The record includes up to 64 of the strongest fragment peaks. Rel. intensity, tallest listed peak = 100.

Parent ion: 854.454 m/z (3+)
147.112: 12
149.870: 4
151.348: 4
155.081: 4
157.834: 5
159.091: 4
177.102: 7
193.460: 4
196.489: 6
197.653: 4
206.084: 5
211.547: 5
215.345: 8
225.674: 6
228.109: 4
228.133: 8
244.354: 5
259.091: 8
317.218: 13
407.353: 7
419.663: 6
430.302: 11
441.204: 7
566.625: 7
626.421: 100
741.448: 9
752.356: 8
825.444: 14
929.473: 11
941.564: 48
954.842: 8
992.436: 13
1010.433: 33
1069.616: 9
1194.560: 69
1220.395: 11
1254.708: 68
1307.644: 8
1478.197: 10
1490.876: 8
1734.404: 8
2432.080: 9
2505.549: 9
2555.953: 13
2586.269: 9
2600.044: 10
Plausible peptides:
1) EHAATLEEELALGQQSLDPVLGLK, probability 0.99
PTMs: none
Calculated mass: 2560.3384 Da
Explained intensity: 65%
Backbone bonds with an ion: 12 of 23
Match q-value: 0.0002
Protein match: Protein O-linked-mannose beta-1,4-N-acetylglucosaminyltransferase 2 (Pomgnt2, Q8BW41)
Protein positions: 27-50
Precursor neutral mass: 2560.340 Da
Fragment ions:
147.112: 12 = y1
149.870: 4 = unassigned
151.348: 4 = unassigned
155.081: 4 = unassigned
157.834: 5 = unassigned
159.091: 4 = unassigned
177.102: 7 = unassigned
193.460: 4 = unassigned
196.489: 6 = unassigned
197.653: 4 = unassigned
206.084: 5 = unassigned
211.547: 5 = unassigned
215.345: 8 = unassigned
225.674: 6 = unassigned
228.109: 4 = unassigned
228.133: 8 = unassigned
244.354: 5 = unassigned
259.091: 8 = int(EE)
317.218: 13 = y3
407.353: 7 = unassigned
419.663: 6 = unassigned
430.302: 11 = y4
441.204: 7 = b8++
566.625: 7 = unassigned
626.421: 100 = y6
741.448: 9 = y7
752.356: 8 = b7
825.444: 14 = unassigned
929.473: 11 = unassigned
941.564: 48 = y9
954.842: 8 = unassigned
992.436: 13 = b9-H2O
1010.433: 33 = b9
1069.616: 9 = y10
1194.560: 69 = b11
1220.395: 11 = unassigned
1254.708: 68 = y12
1307.644: 8 = b12
1478.197: 10 = unassigned
1490.876: 8 = unassigned
1734.404: 8 = unassigned
2432.080: 9 = unassigned
2505.549: 9 = unassigned
2555.953: 13 = unassigned
2586.269: 9 = unassigned
2600.044: 10 = unassigned

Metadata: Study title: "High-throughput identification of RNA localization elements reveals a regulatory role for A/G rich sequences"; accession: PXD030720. Biological source: Mus musculus. Experimental condition: material: RNA pull-down eluate from differentiated neuronal cell lysate; extract: desthiobiotinylated RNA affinity purification. Cleaved with trypsin. Acquisition was done on Q Exactive HF. Multiply charged fragments may be listed at their singly charged m/z, since the data were charge-deconvoluted.